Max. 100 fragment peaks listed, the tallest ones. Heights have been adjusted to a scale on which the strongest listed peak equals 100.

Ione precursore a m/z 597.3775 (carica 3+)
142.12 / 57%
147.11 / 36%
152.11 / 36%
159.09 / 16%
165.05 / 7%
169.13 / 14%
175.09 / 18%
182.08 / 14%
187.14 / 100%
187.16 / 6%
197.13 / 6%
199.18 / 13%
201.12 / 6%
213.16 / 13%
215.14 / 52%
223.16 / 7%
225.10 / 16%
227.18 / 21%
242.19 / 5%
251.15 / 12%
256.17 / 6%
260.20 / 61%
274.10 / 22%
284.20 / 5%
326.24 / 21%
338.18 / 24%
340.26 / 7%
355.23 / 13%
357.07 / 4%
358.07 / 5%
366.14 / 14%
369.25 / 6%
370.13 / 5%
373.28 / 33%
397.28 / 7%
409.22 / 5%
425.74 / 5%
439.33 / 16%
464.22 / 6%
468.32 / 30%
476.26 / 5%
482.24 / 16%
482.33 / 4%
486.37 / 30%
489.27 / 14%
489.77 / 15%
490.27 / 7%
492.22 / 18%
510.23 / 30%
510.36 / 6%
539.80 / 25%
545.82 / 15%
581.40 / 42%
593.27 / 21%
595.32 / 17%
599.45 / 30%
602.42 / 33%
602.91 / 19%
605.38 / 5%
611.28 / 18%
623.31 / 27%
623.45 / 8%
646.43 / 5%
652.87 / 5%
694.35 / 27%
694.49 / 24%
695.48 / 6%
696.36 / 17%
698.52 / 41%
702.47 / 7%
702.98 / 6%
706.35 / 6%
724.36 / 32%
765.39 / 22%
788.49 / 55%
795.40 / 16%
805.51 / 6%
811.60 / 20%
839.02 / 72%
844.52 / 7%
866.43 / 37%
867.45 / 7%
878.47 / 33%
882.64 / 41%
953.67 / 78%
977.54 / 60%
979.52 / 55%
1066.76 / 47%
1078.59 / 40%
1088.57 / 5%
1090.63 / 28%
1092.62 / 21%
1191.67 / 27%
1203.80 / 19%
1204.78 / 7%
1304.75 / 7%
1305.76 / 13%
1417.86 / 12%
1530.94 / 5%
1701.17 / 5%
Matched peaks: 147.11 (y(1)), 260.20 (y(2)), 373.28 (y(3)), 187.14 (y(3)(2+)), 486.37 (y(4)), 599.45 (y(5)), 698.52 (y(6)), 811.60 (y(7)), 882.64 (y(8)), 953.67 (y(9)), 1066.76 (y(10)), 1203.80 (y(11)), 602.42 (y(11)(2+)), 702.47 (y(13)(2+)), 788.49 (y(15)(2+)), 839.02 (y(16)(2+)), 215.14 (b(2)), 724.36 (b(7)), 979.52 (b(10)), 490.27 (b(10)(2+)), 1092.62 (b(11)), 1191.67 (b(12)), 1304.75 (b(13)), 1417.86 (b(14)), 1530.94 (b(15)), 242.19 (y(2)-H2O), 197.13 (b(2)-H2O), 706.35 (b(7)-H2O), 199.18 (int. IL-CO), 201.12 (int. LS), 213.16 (int. IV), 223.16 (int. HL-CO), 225.10 (int. SH), 227.18 (int. IL), 251.15 (int. HL), 256.17 (int. LAA), 274.10 (int. TGD), 284.20 (int. AIV), 326.24 (int. IVI), 338.18 (int. LSH), 340.26 (int. ILL), 355.23 (int. AAIV), 369.25 (int. LAAI), 397.28 (int. AIVI), 409.22 (int. SHLA), 439.33 (int. IVIL)
Plausible peptides:
  LTGDLSHLAAIVILLLK | 99%
Theoretical neutral mass: 1789.1077 Da
Precursor mass error: +1.7 ppm
Species: Rattus norvegicus
Observed mass: 1789.111 Da
Order taken from the database: G3-D4, L5-S6

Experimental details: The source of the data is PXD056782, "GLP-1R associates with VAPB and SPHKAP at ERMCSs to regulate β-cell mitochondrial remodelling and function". The sample originates from Rattus norvegicus. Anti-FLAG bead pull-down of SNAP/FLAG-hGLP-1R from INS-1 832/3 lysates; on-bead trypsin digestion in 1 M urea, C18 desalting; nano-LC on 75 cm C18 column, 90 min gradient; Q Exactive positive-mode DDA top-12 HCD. Sample details: material: beta cell line (insulinoma cells); extract: anti-FLAG co-immunoprecipitate, on-bead tryptic digest. Proteins were digested with trypsin. Instrument = Q Exactive; fragmentation = HCD.